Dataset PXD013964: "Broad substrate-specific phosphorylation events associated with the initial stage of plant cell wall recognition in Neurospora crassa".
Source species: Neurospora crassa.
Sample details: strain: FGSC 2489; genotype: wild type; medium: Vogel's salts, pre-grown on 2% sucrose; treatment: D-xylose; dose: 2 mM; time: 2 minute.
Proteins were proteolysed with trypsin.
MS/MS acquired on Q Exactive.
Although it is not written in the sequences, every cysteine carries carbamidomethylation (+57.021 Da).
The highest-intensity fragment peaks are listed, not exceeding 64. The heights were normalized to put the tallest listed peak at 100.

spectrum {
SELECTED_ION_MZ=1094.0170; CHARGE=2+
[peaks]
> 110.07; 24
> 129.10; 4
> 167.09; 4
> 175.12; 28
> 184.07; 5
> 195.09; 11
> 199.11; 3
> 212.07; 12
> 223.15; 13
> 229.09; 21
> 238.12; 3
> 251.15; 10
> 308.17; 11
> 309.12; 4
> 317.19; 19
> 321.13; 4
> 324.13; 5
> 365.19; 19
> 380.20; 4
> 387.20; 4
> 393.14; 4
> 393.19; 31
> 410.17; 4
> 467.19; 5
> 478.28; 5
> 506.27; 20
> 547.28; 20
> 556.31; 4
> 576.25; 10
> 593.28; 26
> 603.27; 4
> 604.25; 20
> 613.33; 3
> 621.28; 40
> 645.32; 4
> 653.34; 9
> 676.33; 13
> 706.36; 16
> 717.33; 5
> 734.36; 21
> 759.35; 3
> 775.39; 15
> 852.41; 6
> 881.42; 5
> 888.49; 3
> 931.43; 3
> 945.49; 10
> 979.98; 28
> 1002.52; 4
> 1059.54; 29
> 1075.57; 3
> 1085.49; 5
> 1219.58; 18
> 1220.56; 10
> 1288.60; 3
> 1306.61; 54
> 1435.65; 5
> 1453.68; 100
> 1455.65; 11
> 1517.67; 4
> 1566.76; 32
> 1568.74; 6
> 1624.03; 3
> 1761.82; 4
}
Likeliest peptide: NNPTGHIFSCGGGIVETEAAR
Confidence: 99%
Modifications: only the fixed ones
Source protein: Pentafunctional AROM polypeptide (aro-1, Q8X071)
Taxon: Neurospora crassa
Observed mass: 2186.019 Da
Annotated peaks: y14 at 1453.68, y13 at 1306.61, b6 at 621.28, y15 at 1566.76, internal PTGH at 393.19, y11 at 1059.54, y1 at 175.12, y19^2 at 979.98, a6 at 593.28, immonium H at 110.07, b2 at 229.09, b7 at 734.36, y5 at 547.28, internal PTGHI at 506.27, b6-17 at 604.25, y3 at 317.19, y12 at 1219.58, a7 at 706.36, y7 at 775.39, y6 at 676.33, internal HI-28 at 223.15, b2-17 at 212.07, internal GH at 195.09, internal GHI at 308.17, y9 at 945.49, internal HI at 251.15, internal PTGHIF at 653.34, y16^2 at 852.41, b7-17 at 717.33, y14-18 at 1435.65, b8 at 881.42, b5-17 at 467.19, precursor-17^2 at 1085.49, y10 at 1002.52, b4-17 at 410.17, b3-17 at 309.12, b6-18 at 603.27, internal GH-28 at 167.09, y13-18 at 1288.60, internal PT at 199.11, y8 at 888.49, y18^2 at 931.43